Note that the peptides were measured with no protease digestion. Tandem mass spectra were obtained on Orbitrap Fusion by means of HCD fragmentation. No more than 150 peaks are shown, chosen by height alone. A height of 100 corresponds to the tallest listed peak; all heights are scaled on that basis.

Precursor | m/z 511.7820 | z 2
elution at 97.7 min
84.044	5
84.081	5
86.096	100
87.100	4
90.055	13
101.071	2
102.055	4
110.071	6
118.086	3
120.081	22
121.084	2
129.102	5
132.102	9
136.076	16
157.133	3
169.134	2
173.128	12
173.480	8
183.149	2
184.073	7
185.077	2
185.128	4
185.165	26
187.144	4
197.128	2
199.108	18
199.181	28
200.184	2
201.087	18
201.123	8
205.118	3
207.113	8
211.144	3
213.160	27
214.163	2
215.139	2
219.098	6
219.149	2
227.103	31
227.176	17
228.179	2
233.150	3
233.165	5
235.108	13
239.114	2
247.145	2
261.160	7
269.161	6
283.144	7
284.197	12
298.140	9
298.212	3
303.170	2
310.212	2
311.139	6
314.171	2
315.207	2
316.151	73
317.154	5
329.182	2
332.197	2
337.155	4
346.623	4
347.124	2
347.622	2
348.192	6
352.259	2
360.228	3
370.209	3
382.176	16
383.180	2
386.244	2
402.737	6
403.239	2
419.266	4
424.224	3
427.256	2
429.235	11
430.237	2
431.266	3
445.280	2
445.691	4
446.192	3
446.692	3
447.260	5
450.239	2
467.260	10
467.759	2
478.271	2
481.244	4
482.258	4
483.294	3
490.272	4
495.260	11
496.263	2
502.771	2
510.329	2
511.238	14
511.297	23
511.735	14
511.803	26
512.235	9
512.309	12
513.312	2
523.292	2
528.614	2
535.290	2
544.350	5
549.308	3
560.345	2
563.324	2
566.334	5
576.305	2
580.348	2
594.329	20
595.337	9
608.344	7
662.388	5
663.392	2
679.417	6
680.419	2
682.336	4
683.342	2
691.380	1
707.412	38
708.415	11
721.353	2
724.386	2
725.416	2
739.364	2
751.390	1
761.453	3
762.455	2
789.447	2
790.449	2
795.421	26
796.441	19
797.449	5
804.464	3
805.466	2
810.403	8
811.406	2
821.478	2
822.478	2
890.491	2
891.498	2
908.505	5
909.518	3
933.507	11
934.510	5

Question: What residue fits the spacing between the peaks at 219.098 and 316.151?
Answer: Measured gap 97.053 versus residue mass 97.053: a match to proline (P).

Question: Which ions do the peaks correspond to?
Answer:
y1+	90.055
y2+	219.098
y3+	316.151
y4+	429.235
y5+	576.305
y6+	739.364
y7+	810.403
b2+	213.160
b3+	284.197
b4+	447.260
b5+	594.329
b6+	707.412
b7+	804.464
b8+	933.507
y2-H2O+	201.087
y3-H2O+	298.140
y6-H2O+	721.353
a2+	185.165
a4+	419.266
a5+	566.334
a6+	679.417
int(LA-CO)	157.133
int(LP-CO)	183.149
int(LA)	185.128
int(PE-CO)	199.108
int(AY-CO)	207.113
int(LP)	211.144
int(PE)	227.103
int(FL-CO)	233.165
int(AY)	235.108
int(FL)	261.160
int(YF-CO)	283.144
int(YF)	311.139
int(LAY)	348.192
int(AYF)	382.176
int(YFL)	424.224
int(LAYF)	495.260
imm. E-H2O	84.044
imm. L/I	86.096
imm. E	102.055
imm. F	120.081
imm. Y	136.076
imm. L/I 13C	87.100
imm. F 13C	121.084
b2+ 13C	214.163
y3+ 13C	317.154
int(AYF) 13C	383.180
y4+ 13C	430.237
int(LAYF) 13C	496.263
b5+ 13C	595.337
a6+ 13C	680.419
b6+ 13C	708.415
b7+ 13C	805.466
y7+ 13C	811.406
b8+ 13C	934.510

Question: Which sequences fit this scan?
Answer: VLAYFLPEA
Confidence: 0.99